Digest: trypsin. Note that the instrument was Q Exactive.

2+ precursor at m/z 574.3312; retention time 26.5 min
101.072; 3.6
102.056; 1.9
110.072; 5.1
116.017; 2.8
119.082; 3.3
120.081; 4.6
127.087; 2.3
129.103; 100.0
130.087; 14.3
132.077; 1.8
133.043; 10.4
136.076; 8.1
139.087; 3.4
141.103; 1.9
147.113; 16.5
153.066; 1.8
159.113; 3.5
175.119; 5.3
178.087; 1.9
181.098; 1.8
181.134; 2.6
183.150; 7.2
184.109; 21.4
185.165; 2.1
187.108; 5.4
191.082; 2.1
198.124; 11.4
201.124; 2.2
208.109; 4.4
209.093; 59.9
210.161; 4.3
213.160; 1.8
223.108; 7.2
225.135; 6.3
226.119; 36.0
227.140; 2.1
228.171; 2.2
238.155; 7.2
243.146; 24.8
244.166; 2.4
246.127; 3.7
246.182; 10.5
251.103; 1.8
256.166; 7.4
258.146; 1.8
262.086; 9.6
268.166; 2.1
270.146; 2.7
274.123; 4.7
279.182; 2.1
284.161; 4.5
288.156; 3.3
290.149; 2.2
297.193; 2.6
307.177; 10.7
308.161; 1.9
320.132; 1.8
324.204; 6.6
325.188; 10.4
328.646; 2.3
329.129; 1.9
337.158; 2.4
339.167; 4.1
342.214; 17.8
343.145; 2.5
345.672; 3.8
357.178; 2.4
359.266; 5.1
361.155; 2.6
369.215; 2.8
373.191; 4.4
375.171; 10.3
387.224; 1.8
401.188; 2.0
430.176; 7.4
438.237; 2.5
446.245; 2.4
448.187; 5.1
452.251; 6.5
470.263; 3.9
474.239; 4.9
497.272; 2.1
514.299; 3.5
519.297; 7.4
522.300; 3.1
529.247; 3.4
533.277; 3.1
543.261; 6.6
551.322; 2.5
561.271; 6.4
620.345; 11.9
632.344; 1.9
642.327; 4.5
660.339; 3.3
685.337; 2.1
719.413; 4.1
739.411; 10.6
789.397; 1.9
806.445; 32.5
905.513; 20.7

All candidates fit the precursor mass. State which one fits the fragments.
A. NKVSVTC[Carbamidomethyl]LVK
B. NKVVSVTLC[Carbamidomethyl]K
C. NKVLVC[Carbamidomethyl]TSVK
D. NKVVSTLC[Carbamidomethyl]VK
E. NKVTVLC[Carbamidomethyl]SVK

Choice A (NKVSVTC[Carbamidomethyl]LVK). b and y ions matched in the spectrum: 11 for A, 6 for B, 6 for C, 8 for D and 6 for E.

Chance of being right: 0.99
Annotation:
129.103 → y1-18
130.087 → y1-17
133.043 → imm C(cam)
147.113 → y1
225.135 → b2-18
226.119 → b2-17
228.171 → y2-18
243.146 → b2
246.182 → y2
270.146 → internal SVT-18
288.156 → internal SVT
324.204 → b3-18
325.188 → b3-17
342.214 → b3
343.145 → internal VTC[Carbamidomethyl]-18
359.266 → y3
361.155 → internal VTC[Carbamidomethyl]
373.191 → internal C[Carbamidomethyl]LV
375.171 → internal TC[Carbamidomethyl]L
387.224 → internal VSVT
448.187 → internal SVTC[Carbamidomethyl]
474.239 → internal VTC[Carbamidomethyl]L
519.297 → y4
620.345 → y5
719.413 → y6
789.397 → b7
806.445 → y7
905.513 → y8